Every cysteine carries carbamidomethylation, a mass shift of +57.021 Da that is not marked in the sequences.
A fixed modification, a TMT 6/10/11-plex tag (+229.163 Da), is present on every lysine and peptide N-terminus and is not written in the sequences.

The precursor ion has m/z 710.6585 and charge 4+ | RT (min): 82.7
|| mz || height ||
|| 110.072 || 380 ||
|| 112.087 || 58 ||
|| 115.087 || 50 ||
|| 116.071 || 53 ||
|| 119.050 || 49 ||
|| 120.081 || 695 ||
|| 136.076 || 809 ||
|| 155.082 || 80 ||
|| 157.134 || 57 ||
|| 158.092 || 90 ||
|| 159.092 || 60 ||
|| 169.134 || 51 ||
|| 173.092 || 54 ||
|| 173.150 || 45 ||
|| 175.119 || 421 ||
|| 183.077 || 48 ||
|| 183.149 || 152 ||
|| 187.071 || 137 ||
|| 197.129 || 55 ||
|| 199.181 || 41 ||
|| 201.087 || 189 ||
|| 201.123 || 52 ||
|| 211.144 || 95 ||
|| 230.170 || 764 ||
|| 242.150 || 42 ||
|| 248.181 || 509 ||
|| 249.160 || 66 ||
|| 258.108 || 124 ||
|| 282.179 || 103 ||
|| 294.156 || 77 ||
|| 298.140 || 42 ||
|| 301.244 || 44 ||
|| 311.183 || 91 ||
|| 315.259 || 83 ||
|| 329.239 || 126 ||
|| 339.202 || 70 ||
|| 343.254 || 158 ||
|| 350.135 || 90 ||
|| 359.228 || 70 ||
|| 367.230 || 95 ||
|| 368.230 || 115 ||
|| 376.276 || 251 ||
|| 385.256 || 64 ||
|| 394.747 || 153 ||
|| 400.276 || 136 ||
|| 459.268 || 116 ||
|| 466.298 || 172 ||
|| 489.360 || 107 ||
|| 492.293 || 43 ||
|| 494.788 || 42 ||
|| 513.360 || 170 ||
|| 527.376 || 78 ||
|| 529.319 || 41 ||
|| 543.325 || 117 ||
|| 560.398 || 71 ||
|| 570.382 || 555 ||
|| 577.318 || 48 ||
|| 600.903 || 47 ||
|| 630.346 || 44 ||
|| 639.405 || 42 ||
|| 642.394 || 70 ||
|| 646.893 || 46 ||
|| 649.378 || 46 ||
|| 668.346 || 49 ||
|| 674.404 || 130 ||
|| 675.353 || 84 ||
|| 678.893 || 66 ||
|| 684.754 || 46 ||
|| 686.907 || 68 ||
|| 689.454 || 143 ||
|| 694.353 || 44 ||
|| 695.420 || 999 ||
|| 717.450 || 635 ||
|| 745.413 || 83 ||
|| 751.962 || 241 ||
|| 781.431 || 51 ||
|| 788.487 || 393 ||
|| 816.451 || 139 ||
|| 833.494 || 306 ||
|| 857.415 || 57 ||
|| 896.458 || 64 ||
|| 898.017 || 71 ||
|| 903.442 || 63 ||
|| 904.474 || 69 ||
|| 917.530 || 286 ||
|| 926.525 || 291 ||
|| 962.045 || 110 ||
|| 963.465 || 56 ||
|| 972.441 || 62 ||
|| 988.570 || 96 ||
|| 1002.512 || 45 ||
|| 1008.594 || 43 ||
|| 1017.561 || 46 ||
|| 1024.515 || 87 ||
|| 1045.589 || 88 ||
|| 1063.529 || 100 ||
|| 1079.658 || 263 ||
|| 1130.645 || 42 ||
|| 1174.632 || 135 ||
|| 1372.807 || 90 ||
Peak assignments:
imm. R-NH3 112.087
imm. F 120.081
imm. Y 136.076
int. PG 155.082
y1-NH3 158.092
int. AE-CO 173.092
y1 175.119
int. AE-H2O 183.077
int. LP-CO 183.149
int. GE 187.071
int. AE 201.087
int. LP 211.144
whole tag 230.170
int. LQ 242.150
int. EAG 258.108
a1 301.244
int. PGR 311.183
b1 329.239
int. PLQ 339.202
int. GEY 350.135
y3-NH3 368.230
y3 385.256
b2 400.276
b3 513.360
y5 543.325
b4 570.382
y6 642.394
y12++ 646.893
int. PGRPLQ 649.378
y13-NH3++ 686.907
a5 689.454
y13++ 695.420
b5 717.450
y14++ 751.962
b6 788.487
y15++ 833.494
y16++ 898.017
b7 917.530
y17++ 926.525
y18++ 962.045
b8 988.570
y19-H2O++ 1017.561
b9 1045.589
y10 1079.658
b10 1174.632
y13-NH3 1372.807
Candidates:
* VALGFAEAGEYLPGRPLQVVGTPLR (99%)
Mods: only the fixed ones
Theoretical neutral mass: 2838.5959 Da
Precursor error: +3.2 ppm
Share of listed intensity explained: 67%
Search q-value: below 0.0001
Order not shown by the fragments: G14-R15, P16-V19, G21-T22, P23-L24

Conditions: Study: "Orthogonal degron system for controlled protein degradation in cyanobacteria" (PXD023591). The specimen is from Synechococcus elongatus PCC 7942 = FACHB-805. Recorded for this sample: strain: PCC 7942; method: TMT labelling, nanoLC-MS/MS Q Exactive HF-X, HCD DDA; mixed conditions: uninduced, 2 h induced, 4 h induced degron system (3 replicates each). The proteins underwent trypsin digestion.